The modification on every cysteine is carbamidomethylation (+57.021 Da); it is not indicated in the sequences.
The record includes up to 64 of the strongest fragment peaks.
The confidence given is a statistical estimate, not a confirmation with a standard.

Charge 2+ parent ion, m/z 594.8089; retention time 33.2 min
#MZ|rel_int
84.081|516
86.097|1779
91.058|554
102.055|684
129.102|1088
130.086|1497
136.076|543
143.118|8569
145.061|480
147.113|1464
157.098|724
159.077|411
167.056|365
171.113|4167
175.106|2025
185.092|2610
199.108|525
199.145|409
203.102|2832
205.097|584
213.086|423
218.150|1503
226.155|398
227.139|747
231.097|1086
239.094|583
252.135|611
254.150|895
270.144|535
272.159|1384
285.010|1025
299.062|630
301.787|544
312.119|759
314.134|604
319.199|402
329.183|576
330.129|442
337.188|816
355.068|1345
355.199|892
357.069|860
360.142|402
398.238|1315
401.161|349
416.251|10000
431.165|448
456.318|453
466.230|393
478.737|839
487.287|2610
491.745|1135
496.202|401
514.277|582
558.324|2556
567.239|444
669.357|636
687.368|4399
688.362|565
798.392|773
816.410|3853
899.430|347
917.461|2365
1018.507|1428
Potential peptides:
1. GITTEEAAPTAK | 0.99
Modified residues: none
Elemental formula: C50H85N13O20
Matched intensity: 79%
Taxon: Mus musculus
Peak annotations: {"84.081": "Imm-K-NH3", "86.097": "Imm-L/I", "102.055": "Imm-E", "129.102": "y1-H2O", "130.086": "y1-NH3", "143.118": "a2", "147.113": "y1", "171.113": "b2", "175.106": "int. TT-CO", "185.092": "int. TT-H2O", "199.108": "int. PT", "203.102": "int. TT", "213.086": "int. TE-H2O", "218.150": "y2", "231.097": "int. TE", "252.135": "int. APT-H2O", "254.150": "b3-H2O", "270.144": "int. APT", "272.159": "b3", "312.119": "int. EEA-H2O", "319.199": "y3", "330.129": "int. EEA", "355.199": "b4-H2O", "360.142": "int. TEE", "398.238": "y4-H2O", "416.251": "y4", "487.287": "y5", "558.324": "y6", "669.357": "y7-H2O", "687.368": "y7", "798.392": "y8-H2O", "816.410": "y8", "917.461": "y9", "1018.507": "y10"}

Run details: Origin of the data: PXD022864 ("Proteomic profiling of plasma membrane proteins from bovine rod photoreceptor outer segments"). Organisms in this study: Bos taurus and Mus musculus. Sample details: material: retina serial section; section number: 1. Enzyme used for proteolysis: trypsin. Mass spectrometer Q Exactive HF, fragmentation HCD.